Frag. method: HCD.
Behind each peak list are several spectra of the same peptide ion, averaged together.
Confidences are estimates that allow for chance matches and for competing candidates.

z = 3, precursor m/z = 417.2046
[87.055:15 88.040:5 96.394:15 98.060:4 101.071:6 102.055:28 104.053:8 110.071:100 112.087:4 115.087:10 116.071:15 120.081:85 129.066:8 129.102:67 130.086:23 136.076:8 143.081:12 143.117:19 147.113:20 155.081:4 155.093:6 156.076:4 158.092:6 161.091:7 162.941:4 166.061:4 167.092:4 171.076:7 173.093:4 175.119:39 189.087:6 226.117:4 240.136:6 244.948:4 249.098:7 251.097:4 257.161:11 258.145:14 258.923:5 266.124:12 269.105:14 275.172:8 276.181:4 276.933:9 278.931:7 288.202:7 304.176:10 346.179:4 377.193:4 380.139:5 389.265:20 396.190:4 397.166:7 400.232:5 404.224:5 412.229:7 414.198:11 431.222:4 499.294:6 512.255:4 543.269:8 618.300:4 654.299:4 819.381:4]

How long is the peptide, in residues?
Length: 10 residues.

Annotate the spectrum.
mz,ion
87.055,immonium N
101.071,immonium Q
102.055,immonium E
104.053,immonium M
110.071,immonium H
120.081,immonium F
129.102,y1-H2O
130.086,y1-NH3
147.113,y1
257.161,y2-H2O
258.145,y2-NH3
275.172,y2
397.166,int. MHQ
412.229,y3
414.198,b4-NH3
431.222,b4
543.269,y4
654.299,y5-H2O
819.381,y6

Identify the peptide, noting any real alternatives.
KSTNFEMHQK, 0.99

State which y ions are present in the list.
y1, y2, y3, y4 and y6.

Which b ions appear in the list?
b4.

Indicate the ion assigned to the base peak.
m/z 110.071 is immonium H: the immonium ion of histidine.